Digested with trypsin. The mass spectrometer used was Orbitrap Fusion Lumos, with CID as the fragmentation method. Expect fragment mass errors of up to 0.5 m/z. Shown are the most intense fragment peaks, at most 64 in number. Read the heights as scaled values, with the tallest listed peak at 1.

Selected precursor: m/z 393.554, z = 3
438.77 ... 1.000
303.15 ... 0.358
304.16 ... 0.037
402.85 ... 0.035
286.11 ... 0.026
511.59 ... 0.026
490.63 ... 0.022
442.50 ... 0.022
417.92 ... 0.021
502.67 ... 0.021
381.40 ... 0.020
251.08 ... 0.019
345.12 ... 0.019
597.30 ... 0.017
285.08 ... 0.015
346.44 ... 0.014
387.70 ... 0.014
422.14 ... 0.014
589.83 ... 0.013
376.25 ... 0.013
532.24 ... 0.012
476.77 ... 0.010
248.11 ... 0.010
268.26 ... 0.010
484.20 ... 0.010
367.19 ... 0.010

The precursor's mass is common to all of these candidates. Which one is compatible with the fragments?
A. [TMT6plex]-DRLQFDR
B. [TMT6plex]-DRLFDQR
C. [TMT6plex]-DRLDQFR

[TMT6plex]-DRLFDQR, listed as B. Matched ions (b and y): 4 for A, 7 for B and 4 for C.

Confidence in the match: near certain
Marked peaks:
286.11	y2-NH3
303.15	y2
438.77	b5(2+)
502.67	b6(2+)